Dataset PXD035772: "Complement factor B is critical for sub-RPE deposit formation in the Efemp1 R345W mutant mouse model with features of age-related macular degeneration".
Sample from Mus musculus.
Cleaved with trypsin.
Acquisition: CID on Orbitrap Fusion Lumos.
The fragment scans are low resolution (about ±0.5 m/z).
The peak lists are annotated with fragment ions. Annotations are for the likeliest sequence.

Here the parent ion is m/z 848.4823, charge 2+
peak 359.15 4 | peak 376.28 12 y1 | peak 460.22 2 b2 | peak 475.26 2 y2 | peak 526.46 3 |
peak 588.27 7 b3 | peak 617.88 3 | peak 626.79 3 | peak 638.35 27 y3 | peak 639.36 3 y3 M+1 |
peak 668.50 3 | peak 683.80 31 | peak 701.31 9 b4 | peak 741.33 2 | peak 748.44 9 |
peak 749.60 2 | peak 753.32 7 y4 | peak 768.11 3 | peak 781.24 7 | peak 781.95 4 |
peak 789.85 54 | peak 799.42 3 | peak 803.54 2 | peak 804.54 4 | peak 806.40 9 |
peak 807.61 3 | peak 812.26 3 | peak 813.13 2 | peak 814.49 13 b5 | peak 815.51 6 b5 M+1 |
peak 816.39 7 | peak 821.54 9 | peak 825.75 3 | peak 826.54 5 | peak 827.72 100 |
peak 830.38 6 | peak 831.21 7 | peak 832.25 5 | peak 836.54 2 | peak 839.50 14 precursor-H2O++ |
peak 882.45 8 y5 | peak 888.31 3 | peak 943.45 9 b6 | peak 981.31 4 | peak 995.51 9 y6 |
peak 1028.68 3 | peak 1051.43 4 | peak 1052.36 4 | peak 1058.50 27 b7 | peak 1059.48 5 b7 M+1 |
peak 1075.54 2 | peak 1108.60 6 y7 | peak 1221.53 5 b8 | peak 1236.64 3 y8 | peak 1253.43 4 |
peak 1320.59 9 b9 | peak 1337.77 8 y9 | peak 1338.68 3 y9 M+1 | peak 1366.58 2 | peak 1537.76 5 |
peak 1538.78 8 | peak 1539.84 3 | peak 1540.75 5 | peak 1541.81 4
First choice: (+229.16)-ETQLLEDYVK(+229.16) - secure, 99%
Modifications: a TMT 6/10/11-plex tag on the N-terminus and a TMT 6/10/11-plex tag on K10 | Elemental formula: C71[13C]8H128N14[15N]2O24 | Calculated monoisotopic mass: 1694.9496 Da | Mass error: +0.2 ppm | Matched intensity: 36% | Bond coverage: 9 of 9 | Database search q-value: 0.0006 | From protein: Endoplasmic reticulum mannosyl-oligosaccharide 1,2-alpha-mannosidase (Man1b1, A2AJ15) | Taxon: Mus musculus | Measured neutral mass: 1694.950 Da